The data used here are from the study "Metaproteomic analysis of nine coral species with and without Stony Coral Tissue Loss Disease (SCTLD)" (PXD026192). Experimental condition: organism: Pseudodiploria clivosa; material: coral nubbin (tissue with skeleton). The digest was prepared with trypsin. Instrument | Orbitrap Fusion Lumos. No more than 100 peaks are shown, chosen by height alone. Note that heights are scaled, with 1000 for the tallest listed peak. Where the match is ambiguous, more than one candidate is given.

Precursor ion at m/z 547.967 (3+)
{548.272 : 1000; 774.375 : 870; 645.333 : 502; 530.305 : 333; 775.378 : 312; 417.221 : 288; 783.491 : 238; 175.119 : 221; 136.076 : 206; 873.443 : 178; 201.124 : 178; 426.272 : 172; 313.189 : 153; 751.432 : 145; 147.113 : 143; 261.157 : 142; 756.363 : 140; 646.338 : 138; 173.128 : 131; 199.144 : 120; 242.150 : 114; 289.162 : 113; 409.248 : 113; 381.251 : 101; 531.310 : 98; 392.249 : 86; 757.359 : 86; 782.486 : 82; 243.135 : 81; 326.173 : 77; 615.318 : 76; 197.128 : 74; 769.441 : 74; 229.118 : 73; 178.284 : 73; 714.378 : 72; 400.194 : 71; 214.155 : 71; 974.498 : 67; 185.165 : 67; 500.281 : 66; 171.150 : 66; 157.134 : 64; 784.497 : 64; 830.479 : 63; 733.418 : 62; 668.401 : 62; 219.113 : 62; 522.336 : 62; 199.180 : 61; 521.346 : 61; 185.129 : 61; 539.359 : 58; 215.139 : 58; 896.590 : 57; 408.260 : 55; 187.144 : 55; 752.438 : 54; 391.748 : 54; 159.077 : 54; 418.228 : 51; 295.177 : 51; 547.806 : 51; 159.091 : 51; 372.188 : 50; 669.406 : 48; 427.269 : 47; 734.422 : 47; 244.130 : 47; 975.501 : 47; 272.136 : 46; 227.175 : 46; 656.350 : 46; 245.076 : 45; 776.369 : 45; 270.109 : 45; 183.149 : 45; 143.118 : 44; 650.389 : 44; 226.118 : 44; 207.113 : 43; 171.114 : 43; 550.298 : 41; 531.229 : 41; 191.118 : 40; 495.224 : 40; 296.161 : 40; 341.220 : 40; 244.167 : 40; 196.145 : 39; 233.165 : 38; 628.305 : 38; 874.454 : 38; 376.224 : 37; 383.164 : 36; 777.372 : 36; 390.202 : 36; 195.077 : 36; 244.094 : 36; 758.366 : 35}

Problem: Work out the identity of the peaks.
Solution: y1 +R (175.119), y2 +N (289.162), y3 +Q (417.221), y4 +I (530.305), y5 +D (645.333), y6 +E (774.375), y7 +V (873.443), y8 +T (974.498), b2 +QI (242.150), b3 +A (313.189), b4 +I (426.272), b5 +L (539.359), b6 +E (668.401), b7 +T (769.441), y2-NH3 (272.136), y3-NH3 (400.194), y5-NH3 (628.305), y6-H2O (756.363), y11-H2O^2 (656.350), b3-H2O (295.177), b3-NH3 (296.161), b4-H2O (408.260), b4-NH3 (409.248), b5-H2O (521.346), b6-H2O (650.389), b7-H2O (751.432), a2 (214.155), int IA-CO (157.134), int TV-CO (173.128), int IA (185.129), int IL-CO (199.180), int TV (201.124), int LE-CO (215.139), int IL (227.175), int VE (229.118), int LE (243.135), int ED (245.076), y3 M+1 (418.228), y4 M+1 (531.310), y5 M+1 (646.338), b6 M+1 (669.406), b7-H2O M+1 (752.438), y6 M+1 (775.378), y7 M+1 (874.454), y8 M+1 (975.501)

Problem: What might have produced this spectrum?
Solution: QIAILETVEDIQNR - confident

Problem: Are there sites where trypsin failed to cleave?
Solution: None.

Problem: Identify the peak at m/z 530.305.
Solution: Peak at m/z 530.305, assigned y4: the last 4 residues (IQNR), charge 1+.